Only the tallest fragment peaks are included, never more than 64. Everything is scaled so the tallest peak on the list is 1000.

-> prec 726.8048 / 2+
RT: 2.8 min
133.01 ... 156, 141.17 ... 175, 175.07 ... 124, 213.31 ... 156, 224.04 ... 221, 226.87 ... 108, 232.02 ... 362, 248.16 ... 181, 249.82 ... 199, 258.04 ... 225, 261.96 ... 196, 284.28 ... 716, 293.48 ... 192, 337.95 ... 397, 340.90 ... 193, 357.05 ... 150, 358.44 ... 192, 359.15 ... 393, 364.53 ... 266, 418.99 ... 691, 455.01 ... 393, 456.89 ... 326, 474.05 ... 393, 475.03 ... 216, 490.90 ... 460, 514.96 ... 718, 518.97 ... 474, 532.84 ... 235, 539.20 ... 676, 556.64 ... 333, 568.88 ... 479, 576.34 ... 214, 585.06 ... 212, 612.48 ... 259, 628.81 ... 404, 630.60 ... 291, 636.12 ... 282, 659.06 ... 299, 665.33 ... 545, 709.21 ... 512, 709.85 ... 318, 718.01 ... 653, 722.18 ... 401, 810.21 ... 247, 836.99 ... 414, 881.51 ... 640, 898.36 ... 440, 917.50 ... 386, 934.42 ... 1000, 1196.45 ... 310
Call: C[Carbamidomethyl]PTC[Carbamidomethyl]PDAC[Carbamidomethyl]STKR, confident
Molecular formula: C55H93N19O21S3
Monoisotopic mass: 1451.5956 Da
Explained intensity: 27%
Cleavages seen: 6 of 11
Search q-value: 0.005
Precursor neutral mass: 1451.595 Da
Identified fragments:
133.01 ... 156 a1, 141.17 ... 175 ?, 175.07 ... 124 y1, 213.31 ... 156 ?, 224.04 ... 221 ?, 226.87 ... 108 ?, 232.02 ... 362 ?, 248.16 ... 181 ?, 249.82 ... 199 ?, 258.04 ... 225 b2, 261.96 ... 196 ?, 284.28 ... 716 ?, 293.48 ... 192 ?, 337.95 ... 397 ?, 340.90 ... 193 b3-H2O, 357.05 ... 150 ?, 358.44 ... 192 ?, 359.15 ... 393 b3, 364.53 ... 266 ?, 418.99 ... 691 y7++, 455.01 ... 393 ?, 456.89 ... 326 ?, 474.05 ... 393 ?, 475.03 ... 216 ?, 490.90 ... 460 ?, 514.96 ... 718 ?, 518.97 ... 474 b4, 532.84 ... 235 ?, 539.20 ... 676 ?, 556.64 ... 333 ?, 568.88 ... 479 ?, 576.34 ... 214 ?, 585.06 ... 212 ?, 612.48 ... 259 ?, 628.81 ... 404 ?, 630.60 ... 291 ?, 636.12 ... 282 ?, 659.06 ... 299 ?, 665.33 ... 545 ?, 709.21 ... 512 ?, 709.85 ... 318 ?, 718.01 ... 653 precursor-H2O++, 722.18 ... 401 y6, 810.21 ... 247 ?, 836.99 ... 414 y7, 881.51 ... 640 ?, 898.36 ... 440 ?, 917.50 ... 386 ?, 934.42 ... 1000 y8, 1196.45 ... 310 ?

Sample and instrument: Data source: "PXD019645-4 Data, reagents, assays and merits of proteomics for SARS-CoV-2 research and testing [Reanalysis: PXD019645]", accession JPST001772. Proteins were subjected to digestion with trypsin. Acquired on Orbitrap Fusion Lumos. Expect fragment mass errors of up to 0.5 m/z.